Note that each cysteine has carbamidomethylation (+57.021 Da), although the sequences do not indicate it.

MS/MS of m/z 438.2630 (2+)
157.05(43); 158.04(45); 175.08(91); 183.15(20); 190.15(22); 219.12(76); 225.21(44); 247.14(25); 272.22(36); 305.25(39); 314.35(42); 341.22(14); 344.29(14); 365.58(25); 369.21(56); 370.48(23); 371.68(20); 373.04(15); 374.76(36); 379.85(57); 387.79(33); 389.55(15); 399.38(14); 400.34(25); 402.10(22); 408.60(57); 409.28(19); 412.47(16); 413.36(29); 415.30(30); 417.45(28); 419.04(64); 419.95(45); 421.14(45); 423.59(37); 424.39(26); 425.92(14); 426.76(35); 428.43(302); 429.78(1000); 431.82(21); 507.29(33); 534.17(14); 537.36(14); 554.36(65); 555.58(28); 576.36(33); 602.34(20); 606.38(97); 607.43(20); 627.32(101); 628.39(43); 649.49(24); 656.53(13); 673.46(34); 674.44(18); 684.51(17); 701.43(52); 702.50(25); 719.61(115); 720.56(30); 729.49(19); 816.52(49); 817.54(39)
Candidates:
1. RIVANFR (confident)
Modifications: none | Monoisotopic mass: 874.5137 Da | Precursor error: -2.6 ppm | Intensity explained: 18% | Backbone bonds with an ion: 5 of 6 | Protein: Small ribosomal subunit protein uS5 C-terminal domain-containing protein (Tb10.70.0530, Q38AX6) | Protein positions: 231-237 | Organism: Trypanosoma brucei
Explained peaks:
157.05(43) [n/a]; 158.04(45) [n/a]; 175.08(91) [y1+]; 183.15(20) [n/a]; 190.15(22) [n/a]; 219.12(76) [n/a]; 225.21(44) [n/a]; 247.14(25) [n/a]; 272.22(36) [n/a]; 305.25(39) [y2-NH3+]; 314.35(42) [n/a]; 341.22(14) [n/a]; 344.29(14) [n/a]; 365.58(25) [n/a]; 369.21(56) [b3+]; 370.48(23) [n/a]; 371.68(20) [n/a]; 373.04(15) [n/a]; 374.76(36) [n/a]; 379.85(57) [n/a]; 387.79(33) [n/a]; 389.55(15) [n/a]; 399.38(14) [n/a]; 400.34(25) [n/a]; 402.10(22) [n/a]; 408.60(57) [n/a]; 409.28(19) [n/a]; 412.47(16) [n/a]; 413.36(29) [n/a]; 415.30(30) [n/a]; 417.45(28) [n/a]; 419.04(64) [n/a]; 419.95(45) [n/a]; 421.14(45) [n/a]; 423.59(37) [n/a]; 424.39(26) [n/a]; 425.92(14) [n/a]; 426.76(35) [n/a]; 428.43(302) [n/a]; 429.78(1000) [n/a]; 431.82(21) [n/a]; 507.29(33) [y4+]; 534.17(14) [n/a]; 537.36(14) [n/a]; 554.36(65) [b5+]; 555.58(28) [n/a]; 576.36(33) [n/a]; 602.34(20) [n/a]; 606.38(97) [y5+]; 607.43(20) [y5+ M+1]; 627.32(101) [n/a]; 628.39(43) [n/a]; 649.49(24) [n/a]; 656.53(13) [n/a]; 673.46(34) [a6+]; 674.44(18) [n/a]; 684.51(17) [n/a]; 701.43(52) [b6+]; 702.50(25) [n/a]; 719.61(115) [y6+]; 720.56(30) [y6+ M+1]; 729.49(19) [n/a]; 816.52(49) [n/a]; 817.54(39) [n/a]

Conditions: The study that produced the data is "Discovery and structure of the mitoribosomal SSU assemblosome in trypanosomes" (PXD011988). The sample was sourced from Trypanosoma brucei brucei TREU927. Sample conditions: strain: TREU927; material: affinity-purified mitoribosomal small subunit assembly intermediate. The digestion used trypsin. Source instrument: LTQ Orbitrap Elite. Expect fragment mass errors of up to 0.5 m/z.